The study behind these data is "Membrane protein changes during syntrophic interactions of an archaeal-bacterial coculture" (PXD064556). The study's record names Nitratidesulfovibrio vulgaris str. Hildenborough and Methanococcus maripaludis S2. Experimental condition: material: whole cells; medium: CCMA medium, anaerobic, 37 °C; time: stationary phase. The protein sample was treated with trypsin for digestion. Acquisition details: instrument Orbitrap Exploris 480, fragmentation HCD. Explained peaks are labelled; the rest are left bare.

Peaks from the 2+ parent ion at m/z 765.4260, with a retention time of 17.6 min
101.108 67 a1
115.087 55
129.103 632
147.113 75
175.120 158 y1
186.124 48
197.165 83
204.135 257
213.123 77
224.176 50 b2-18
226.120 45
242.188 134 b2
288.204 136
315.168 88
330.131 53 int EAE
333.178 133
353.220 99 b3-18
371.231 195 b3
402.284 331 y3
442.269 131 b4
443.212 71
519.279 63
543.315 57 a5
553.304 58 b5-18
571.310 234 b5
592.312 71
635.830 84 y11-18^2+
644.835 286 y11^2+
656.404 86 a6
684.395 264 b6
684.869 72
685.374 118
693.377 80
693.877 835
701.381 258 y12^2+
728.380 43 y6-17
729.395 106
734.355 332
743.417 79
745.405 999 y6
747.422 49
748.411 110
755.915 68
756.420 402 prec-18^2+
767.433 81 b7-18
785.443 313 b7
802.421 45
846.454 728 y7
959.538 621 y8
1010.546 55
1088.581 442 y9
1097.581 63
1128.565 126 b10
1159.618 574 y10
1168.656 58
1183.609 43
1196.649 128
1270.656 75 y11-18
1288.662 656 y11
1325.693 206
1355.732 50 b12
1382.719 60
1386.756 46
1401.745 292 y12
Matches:
* KLEAELTPMDKVR: confident, 99%
Modifications: none
Monoisotopic mass: 1528.8283 Da
Explained intensity: 64%
Bonds covered: 9 of 12
From protein: Acetyl-coenzyme A carboxylase carboxyl transferase subunits beta/alpha (DVU_2225, Q729X2)
Position in protein: 67-79
Species: Nitratidesulfovibrio vulgaris
Precursor neutral mass: 1528.837 Da